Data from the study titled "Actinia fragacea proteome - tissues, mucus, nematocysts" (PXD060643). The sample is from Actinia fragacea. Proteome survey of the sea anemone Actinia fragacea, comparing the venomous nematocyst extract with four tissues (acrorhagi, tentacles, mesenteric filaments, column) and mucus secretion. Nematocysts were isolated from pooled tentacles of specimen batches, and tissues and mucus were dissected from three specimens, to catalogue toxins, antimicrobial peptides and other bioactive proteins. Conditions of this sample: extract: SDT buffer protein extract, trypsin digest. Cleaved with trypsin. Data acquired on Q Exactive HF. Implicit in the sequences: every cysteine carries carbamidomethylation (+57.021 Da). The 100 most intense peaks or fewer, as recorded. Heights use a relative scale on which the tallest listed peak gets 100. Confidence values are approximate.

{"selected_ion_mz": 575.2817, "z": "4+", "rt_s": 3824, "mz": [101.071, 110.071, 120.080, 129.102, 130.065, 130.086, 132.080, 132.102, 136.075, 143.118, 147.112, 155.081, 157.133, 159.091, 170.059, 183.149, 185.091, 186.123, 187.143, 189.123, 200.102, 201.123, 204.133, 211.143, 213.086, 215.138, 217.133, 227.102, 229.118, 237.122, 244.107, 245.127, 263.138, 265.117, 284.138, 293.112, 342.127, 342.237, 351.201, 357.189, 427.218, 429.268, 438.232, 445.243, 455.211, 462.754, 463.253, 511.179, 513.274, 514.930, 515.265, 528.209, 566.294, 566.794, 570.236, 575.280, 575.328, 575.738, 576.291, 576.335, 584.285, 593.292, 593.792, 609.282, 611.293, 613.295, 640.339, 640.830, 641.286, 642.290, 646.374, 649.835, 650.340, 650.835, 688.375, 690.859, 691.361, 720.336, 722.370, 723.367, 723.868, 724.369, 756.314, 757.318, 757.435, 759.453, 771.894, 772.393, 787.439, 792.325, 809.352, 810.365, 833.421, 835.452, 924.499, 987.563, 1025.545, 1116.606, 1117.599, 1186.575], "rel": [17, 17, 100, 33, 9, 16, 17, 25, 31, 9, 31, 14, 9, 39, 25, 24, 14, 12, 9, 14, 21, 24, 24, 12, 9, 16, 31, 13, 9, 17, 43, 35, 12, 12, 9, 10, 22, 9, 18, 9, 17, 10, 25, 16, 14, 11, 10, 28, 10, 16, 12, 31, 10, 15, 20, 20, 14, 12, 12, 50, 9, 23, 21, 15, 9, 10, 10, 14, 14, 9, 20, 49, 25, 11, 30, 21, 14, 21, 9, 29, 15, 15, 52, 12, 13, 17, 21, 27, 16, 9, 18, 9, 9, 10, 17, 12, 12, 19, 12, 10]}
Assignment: WPEDIDPFLCTHVIHSFGK - confident, 99%
PTMs: only the fixed ones; Chemical formula: C107H152N26O29S; Precursor mass error: +1.6 ppm; Bond coverage: 15 of 18; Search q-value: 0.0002; Observed mass: 2297.098 Da; Termini: one end was not made by the enzyme
Peak assignments: 147.112 -> y1 | 204.133 -> y2 | 351.201 -> y3 | 438.232 -> y4 | 688.375 -> y6 | 787.439 -> y7 | 924.499 -> y8 | 462.754 -> y8++ | 1025.545 -> y9 | 513.274 -> y9++ | 593.292 -> y10++ | 649.835 -> y11++ | 723.367 -> y12++ | 771.894 -> y13++ | 514.930 -> y13+++ | 284.138 -> b2 | 528.209 -> b4 | 641.286 -> b5 | 756.314 -> b6 | 129.102 -> y1-H2O | 130.086 -> y1-NH3 | 186.123 -> y2-H2O | 584.285 -> y10-H2O++ | 640.830 -> y11-H2O++ | 613.295 -> a5 | 575.280 -> p++++ | 342.127 -> internal PED | 455.211 -> internal PEDI | 570.236 -> internal PEDID | 110.071 -> imm H | 120.080 -> imm F | 159.091 -> imm W | 463.253 -> y8++ isotope | 515.265 -> y13+++ isotope | 593.792 -> y10++ isotope | 642.290 -> b5 isotope | 650.340 -> y11++ isotope | 723.868 -> y12++ isotope | 724.369 -> y12++ 2nd isotope | 757.318 -> b6 isotope | 772.393 -> y13++ isotope